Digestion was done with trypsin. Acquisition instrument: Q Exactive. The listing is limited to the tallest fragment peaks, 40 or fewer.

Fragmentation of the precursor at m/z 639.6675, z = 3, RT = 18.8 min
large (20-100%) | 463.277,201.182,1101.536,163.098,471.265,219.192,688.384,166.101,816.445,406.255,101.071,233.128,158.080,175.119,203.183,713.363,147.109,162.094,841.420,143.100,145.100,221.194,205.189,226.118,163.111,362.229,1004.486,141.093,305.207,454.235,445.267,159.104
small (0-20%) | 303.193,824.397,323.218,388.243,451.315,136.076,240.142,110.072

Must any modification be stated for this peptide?
The answer is yes: an iTRAQ 8-plex tag on the N-terminus.

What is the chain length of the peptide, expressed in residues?
A total of 14 residues.

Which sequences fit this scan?
1. [iTRAQ8plex]-TGPQQPYQNQPAQR, secure, 99%

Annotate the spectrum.
- Imm-Q, 101.071
- Imm-Y, 136.076
- y1, 175.119
- PQ internal, 226.118
- b1, 406.255
- b2-18, 445.267
- y4-17, 454.235
- b2, 463.277
- y4, 471.265
- b4, 688.384
- y6, 713.363
- b5, 816.445
- y7-17, 824.397
- y7, 841.420
- y8, 1004.486
- y9, 1101.536

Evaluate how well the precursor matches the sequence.
By calculation the m/z is 639.6675, which means an error of 0.0 ppm.

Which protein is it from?
Calponin-like protein OV9M (T4E_1162, A0A0V0Y997), residues 69 to 82 (not unique: other genes encoding it, 4).

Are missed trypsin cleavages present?
The peptide contains none.